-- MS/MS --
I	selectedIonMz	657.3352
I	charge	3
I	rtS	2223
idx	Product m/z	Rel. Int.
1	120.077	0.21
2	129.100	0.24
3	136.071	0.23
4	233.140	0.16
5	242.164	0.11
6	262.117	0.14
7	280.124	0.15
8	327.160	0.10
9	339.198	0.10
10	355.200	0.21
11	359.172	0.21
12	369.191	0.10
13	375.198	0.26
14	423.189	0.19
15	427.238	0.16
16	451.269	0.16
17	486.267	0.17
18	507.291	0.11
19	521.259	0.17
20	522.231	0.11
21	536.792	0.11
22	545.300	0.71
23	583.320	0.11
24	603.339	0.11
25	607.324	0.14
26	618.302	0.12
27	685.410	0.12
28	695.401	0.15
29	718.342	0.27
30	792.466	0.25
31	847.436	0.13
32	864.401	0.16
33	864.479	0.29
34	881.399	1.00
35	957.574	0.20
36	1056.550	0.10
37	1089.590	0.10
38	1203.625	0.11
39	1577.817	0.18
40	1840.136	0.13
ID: YPNFIMDPKELDKVFN
Probability: 90%
Alternative assignments: none
Modified residues: none; Precursor error: +9.2 ppm; Explained intensity: 52%; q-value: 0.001; Source protein: Endothelin-converting enzyme 1 (ECE1, P42892); Neutral mass: 1968.984 Da; Order not shown by the fragments: Y1-F4, I5-D7, P8-K9, L11-D12, K13-V14, F15-N16
Labelled peaks:
280.124	y2 +FN
507.291	y4 +KV
864.479	y7 +ELD
1089.590	y9 +PK
545.300	y9++
522.231	b4
881.399	b7 +IMD
618.302	b10++ +PKE
262.117	y2-H2O
847.436	y7-NH3
536.792	y9-NH3++
1577.817	y13-H2O
136.071	a1
355.200	internal-PKE
359.172	internal-PNF
375.198	internal-NFI

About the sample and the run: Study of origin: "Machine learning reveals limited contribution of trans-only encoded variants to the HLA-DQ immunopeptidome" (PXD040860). Source species: Homo sapiens. The sample: run type: fraction series; strain: IHW09023; material: HLA-homozygous B lymphoblastoid cells; medium: RPMI with 15% fetal bovine serum and sodium pyruvate; extract: HLA-DQ-bound peptides (SPVL3 antibody affinity eluate); fraction: RP-HPLC fraction 25. Digestion protocol: none (no protease). Acquired on TripleTOF 5600.